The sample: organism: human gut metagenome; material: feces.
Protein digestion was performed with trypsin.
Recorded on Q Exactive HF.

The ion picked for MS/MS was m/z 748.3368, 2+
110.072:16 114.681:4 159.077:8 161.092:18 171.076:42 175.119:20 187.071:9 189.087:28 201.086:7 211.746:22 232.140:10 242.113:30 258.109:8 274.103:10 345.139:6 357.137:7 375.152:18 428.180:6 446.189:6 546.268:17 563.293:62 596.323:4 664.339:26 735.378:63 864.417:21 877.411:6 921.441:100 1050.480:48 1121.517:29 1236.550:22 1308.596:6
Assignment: TSADAEGEATPAYGR
Chance of being right: 99%
Molecular formula: C61H94N18O26; Monoisotopic mass: 1494.6587 Da; Precursor error: +0.3 ppm; Matched intensity: 91%; Bond coverage: 11 of 14; Order not fixed by the main ion series: T1-S2, P11-Y13
Annotation: 921.441 y9, 735.378 y7, 563.293 y5, 1050.480 y10, 171.076 b2-H2O, 242.113 b3-H2O, 1121.517 y11, 189.087 b2, 664.339 y6, 1236.550 y12, 864.417 y8, 175.119 y1, 161.092 a2, 375.152 b4, 546.268 y5-NH3, 232.140 y2, 274.103 int SAD, 187.071 int AD, 159.077 int SA, 258.109 int ADA, 357.137 b4-H2O, 201.086 int AE, 446.189 b5, 345.139 int SADA, 428.180 b5-H2O